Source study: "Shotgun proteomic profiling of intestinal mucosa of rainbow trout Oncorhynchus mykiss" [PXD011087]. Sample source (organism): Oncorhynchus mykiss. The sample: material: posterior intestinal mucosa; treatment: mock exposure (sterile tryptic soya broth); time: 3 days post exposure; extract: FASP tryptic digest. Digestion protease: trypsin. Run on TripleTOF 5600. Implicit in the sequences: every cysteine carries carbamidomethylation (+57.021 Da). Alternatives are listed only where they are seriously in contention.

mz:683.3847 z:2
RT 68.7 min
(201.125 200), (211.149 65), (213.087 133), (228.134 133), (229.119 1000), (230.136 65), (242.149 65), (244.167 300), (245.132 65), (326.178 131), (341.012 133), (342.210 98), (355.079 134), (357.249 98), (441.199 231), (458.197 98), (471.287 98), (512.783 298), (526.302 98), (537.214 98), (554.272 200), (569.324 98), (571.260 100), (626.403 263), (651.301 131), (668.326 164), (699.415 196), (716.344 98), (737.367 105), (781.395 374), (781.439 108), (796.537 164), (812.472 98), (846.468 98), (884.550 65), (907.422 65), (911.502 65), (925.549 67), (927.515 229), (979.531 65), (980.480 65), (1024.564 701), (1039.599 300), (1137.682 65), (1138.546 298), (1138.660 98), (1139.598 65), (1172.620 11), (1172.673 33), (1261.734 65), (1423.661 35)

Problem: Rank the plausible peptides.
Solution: VEIPDIDINIPK
Confidence in the match: 99%
Competing matches: none found

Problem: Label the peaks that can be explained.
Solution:
- a2, 201.125
- int(PD), 213.087
- int(IN), 228.134
- b2, 229.119
- y2, 244.167
- y3, 357.249
- int(PDID), 441.199
- y4, 471.287
- y9(2+), 512.783
- b5, 554.272
- y10(2+), 569.324
- int(PDIDIN), 668.326
- y6, 699.415
- y7, 812.472
- y8, 927.515
- y9, 1024.564

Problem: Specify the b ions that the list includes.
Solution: b2 and b5.

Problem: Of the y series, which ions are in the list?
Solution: y2, y3, y4, y6, y7, y8, y9 and y10.